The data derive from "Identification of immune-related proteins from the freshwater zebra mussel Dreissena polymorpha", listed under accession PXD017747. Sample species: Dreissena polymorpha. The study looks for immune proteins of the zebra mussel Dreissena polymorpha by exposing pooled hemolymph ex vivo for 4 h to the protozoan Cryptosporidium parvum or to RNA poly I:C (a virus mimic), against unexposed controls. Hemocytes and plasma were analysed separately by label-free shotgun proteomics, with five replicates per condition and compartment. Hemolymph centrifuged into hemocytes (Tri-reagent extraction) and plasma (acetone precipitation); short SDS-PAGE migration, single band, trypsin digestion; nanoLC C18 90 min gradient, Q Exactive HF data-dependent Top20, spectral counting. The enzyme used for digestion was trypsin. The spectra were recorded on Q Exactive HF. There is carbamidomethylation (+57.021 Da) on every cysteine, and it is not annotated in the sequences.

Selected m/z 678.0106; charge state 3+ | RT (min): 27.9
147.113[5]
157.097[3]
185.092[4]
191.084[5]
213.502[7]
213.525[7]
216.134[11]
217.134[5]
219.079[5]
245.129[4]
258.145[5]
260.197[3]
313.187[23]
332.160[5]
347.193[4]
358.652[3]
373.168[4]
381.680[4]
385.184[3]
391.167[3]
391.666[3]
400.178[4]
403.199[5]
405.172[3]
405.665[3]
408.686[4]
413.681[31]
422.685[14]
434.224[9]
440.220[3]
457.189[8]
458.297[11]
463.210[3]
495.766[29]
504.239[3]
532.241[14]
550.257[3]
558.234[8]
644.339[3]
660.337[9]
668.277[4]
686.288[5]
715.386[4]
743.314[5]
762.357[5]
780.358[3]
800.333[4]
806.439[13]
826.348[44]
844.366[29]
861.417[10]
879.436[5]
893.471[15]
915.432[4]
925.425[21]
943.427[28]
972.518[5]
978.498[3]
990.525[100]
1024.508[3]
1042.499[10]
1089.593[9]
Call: M[Oxidation]ATHTQGTVVPSKPFSAEK
Probability: 99%
Modified residues: oxidation on M1; Molecular formula: C88H142N24O29S; Monoisotopic mass: 2031.0095 Da; Precursor error: +0.2 ppm; Explained intensity: 84%; Bonds covered: 13 of 18; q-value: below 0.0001; Neutral mass: 2031.010 Da; Order not shown by the fragments: M1-A2, T3-H4, K13-F15, A17-E18
Marked peaks: 147.113 = y1, 157.097 = internal PS-CO, 185.092 = internal PS, 191.084 = a2, 216.134 = internal SK, 217.134 = internal PF-CO, 219.079 = b2, 245.129 = internal PF, 258.145 = y2-H2O, 313.187 = internal PSK, 332.160 = internal PFS, 347.193 = y3, 403.199 = internal PFSA, 413.681 = b8-H2O^2, 422.685 = b8^2, 434.224 = y4, 457.189 = b4, 463.210 = b9-H2O^2, 495.766 = y9^2, 532.241 = internal PFSAE, 558.234 = b5, 644.339 = internal PSKPFS, 660.337 = y6-H2O, 668.277 = b6-H2O, 686.288 = b6, 743.314 = b7, 780.358 = b8-CH4SO, 806.439 = y7, 826.348 = b8-H2O, 844.366 = b8, 879.436 = b9-CH4SO, 893.471 = y8, 915.432 = a9, 925.425 = b9-H2O, 943.427 = b9, 972.518 = y9-H2O, 978.498 = b10-CH4SO, 990.525 = y9, 1042.499 = b10, 1089.593 = y10